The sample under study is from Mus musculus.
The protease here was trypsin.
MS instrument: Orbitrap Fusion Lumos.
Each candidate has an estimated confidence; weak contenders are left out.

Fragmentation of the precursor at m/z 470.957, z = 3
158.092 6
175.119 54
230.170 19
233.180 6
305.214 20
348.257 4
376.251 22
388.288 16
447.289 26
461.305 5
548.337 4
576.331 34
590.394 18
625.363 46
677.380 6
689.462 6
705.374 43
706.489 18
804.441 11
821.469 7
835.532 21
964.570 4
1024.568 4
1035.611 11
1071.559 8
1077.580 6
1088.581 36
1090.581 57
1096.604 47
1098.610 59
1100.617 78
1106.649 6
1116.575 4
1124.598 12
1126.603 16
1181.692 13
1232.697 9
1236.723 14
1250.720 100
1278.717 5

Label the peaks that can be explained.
{"y1": 175.119, "b4": 705.374, "b3": 576.331, "b2": 447.289, "b1": 376.251, "y4": 835.532, "tag ion": 305.214, "y2-NH3": 590.394, "y3": 706.489, "b5": 804.441, "y6": 1035.611, "y1-NH3": 158.092, "a4": 677.380, "y3-NH3": 689.462, "y5": 964.570, "a1": 348.257, "a3": 548.337}

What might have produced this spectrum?
(tmtpro)-AAEEVK(tmtpro)R (prob. 99%)

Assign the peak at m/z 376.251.
mz=376.251; ion=b1; description=the first residue (A), charge 1+